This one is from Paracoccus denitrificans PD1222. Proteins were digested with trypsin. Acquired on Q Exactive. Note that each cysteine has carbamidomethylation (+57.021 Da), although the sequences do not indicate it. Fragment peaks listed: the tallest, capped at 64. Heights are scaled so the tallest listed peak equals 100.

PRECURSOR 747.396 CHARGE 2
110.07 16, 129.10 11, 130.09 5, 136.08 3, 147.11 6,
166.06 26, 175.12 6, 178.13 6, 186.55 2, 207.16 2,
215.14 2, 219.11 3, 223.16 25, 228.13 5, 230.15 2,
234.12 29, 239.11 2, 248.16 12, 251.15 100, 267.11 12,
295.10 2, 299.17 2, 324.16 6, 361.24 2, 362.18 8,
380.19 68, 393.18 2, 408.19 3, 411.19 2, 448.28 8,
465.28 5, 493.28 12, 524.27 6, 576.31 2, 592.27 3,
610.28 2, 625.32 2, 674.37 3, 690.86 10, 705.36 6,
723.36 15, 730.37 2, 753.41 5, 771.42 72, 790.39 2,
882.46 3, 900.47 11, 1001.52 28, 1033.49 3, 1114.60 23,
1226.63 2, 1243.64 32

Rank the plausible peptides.
1. LHEITEPPESLTK [0.99]

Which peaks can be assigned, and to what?
mz,ion
110.07,immonium H
129.10,y(1)-H2O
130.09,y(1)-NH3
147.11,y(1)
215.14,IT internal
223.16,a(2)
230.15,y(2)-H2O
239.11,HE-CO internal
248.16,y(2)
251.15,b(2)
267.11,HE internal
324.16,EPP internal
361.24,y(3)
362.18,b(6)++
380.19,b(3)
411.19,PPES internal
448.28,y(4)
465.28,a(4)
493.28,b(4)
625.32,PPESLT internal
674.37,y(6)
690.86,y(12)++
705.36,b(6)-H2O
723.36,b(6)
753.41,y(7)-H2O
771.42,y(7)
882.46,y(8)-H2O
900.47,y(8)
1001.52,y(9)
1114.60,y(10)
1243.64,y(11)

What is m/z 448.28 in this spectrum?
At m/z 448.28 the ion is y(4), which denotes the last 4 residues (SLTK), charge 1+.

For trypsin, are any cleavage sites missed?
Zero.